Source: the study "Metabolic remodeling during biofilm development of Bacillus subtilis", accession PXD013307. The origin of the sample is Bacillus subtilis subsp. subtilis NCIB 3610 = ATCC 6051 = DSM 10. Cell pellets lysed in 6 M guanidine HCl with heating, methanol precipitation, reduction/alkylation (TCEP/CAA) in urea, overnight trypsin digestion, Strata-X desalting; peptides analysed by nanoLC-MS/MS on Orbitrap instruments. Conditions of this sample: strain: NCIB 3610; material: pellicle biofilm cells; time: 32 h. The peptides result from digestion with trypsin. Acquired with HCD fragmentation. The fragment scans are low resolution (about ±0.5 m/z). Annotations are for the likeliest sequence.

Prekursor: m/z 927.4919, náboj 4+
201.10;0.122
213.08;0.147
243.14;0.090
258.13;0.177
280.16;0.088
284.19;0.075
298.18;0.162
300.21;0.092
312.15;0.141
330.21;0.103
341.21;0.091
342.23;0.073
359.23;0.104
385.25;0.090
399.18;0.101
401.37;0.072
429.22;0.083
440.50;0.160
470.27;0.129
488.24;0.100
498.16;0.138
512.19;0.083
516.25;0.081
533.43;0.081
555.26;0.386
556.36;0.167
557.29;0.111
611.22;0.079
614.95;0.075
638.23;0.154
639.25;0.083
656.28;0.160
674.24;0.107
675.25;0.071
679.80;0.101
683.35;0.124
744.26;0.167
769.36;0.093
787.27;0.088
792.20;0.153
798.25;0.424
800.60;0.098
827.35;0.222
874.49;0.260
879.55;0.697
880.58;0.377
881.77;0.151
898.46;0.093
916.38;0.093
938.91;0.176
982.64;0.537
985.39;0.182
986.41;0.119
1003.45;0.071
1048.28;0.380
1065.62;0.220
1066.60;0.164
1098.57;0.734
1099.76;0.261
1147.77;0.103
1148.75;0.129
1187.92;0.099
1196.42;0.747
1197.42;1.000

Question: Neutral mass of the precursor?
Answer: In daltons, 3705.938, from (m/z − 1.00728) × 4.

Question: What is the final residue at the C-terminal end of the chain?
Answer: The residue is arginine (R).

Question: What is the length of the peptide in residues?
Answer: Residues: 33.

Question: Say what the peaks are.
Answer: 555.26 -> y5, 683.35 -> y6, 879.55 -> y8, 1065.62 -> y9, 533.43 -> y9²⁺, 614.95 -> y10²⁺, 800.60 -> y13²⁺, 1147.77 -> y19²⁺, 1196.42 -> y20²⁺, 258.13 -> b3, 359.23 -> b4, 488.24 -> b5, 674.24 -> b7, 787.27 -> b8, 1003.45 -> b10, 341.21 -> b4-H2O, 470.27 -> b5-H2O, 656.28 -> b7-H2O, 769.36 -> b8-H2O, 898.46 -> b9-H2O, 985.39 -> b10-H2O, 798.25 -> y20³⁺ or b16-H2O²⁺, 916.38 -> b9 or b18²⁺, 556.36 -> y5 isotope, 880.58 -> y8 isotope, 986.41 -> b10-H2O isotope, 1066.60 -> y9 isotope

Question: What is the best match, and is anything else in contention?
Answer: SAVTESVLESIISPVTMSEFLEEYWPVKPLVAR [99%]

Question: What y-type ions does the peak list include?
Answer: y5, y6, y8, y9, y10, y13, y19 and y20.

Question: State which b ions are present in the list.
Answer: b3, b4, b5, b7, b8 and b10.

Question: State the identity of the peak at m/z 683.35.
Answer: m/z 683.35 is y6: the last 6 residues (KPLVAR), charge 1+.